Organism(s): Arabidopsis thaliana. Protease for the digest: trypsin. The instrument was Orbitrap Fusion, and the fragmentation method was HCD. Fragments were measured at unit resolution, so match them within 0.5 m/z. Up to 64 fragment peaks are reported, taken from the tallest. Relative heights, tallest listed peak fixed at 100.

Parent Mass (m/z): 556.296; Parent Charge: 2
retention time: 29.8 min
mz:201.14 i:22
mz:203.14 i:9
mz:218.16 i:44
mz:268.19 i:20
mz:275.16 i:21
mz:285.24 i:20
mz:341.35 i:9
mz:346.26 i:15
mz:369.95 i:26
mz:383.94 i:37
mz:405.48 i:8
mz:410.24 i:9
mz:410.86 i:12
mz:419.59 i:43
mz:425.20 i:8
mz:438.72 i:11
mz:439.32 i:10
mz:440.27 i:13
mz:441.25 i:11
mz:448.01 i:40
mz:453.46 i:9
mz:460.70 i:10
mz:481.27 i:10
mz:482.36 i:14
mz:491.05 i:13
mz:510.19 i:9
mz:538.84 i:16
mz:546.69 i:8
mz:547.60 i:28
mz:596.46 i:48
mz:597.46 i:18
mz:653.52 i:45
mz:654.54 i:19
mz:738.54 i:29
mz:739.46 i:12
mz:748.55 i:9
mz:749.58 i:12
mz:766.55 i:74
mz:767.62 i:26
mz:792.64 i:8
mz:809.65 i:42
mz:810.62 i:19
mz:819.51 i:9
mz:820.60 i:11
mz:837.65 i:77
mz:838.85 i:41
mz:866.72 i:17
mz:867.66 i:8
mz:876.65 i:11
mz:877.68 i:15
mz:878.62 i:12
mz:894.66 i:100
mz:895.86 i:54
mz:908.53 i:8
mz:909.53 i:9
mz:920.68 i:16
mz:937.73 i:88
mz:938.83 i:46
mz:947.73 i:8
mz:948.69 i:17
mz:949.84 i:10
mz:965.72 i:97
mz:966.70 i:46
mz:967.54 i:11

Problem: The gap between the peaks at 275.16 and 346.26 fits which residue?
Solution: Observed 71.10, residue mass 71.04, matched to alanine (A).

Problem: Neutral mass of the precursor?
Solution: 1110.577 Da = 2 × (m/z − 1.00728).

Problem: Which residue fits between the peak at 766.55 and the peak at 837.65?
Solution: Gap: 71.10 | Match: alanine (A) | Residue mass: 71.04

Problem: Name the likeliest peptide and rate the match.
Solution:
#1 QRPVDGLAGAQ: 0.99

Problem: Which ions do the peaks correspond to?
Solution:
m/z 201.14: y2-NH3
m/z 218.16: y2
m/z 268.19: b2-NH3
m/z 275.16: y3
m/z 285.24: b2
m/z 346.26: y4
m/z 383.94: b7^2
m/z 419.59: b8^2
m/z 448.01: b9^2
m/z 453.46: a4
m/z 481.27: b4
m/z 547.60: p-H2O^2
m/z 596.46: b5
m/z 597.46: b5 isotope
m/z 653.52: b6
m/z 654.54: b6 isotope
m/z 748.55: b7-H2O
m/z 749.58: b7-NH3
m/z 766.55: b7
m/z 767.62: b7 isotope
m/z 819.51: b8-H2O
m/z 820.60: b8-NH3
m/z 837.65: b8
m/z 838.85: b8 isotope
m/z 876.65: b9-H2O
m/z 877.68: b9-NH3
m/z 894.66: b9
m/z 947.73: b10-H2O
m/z 948.69: b10-NH3
m/z 949.84: b10-NH3 isotope
m/z 965.72: b10
m/z 966.70: b10 isotope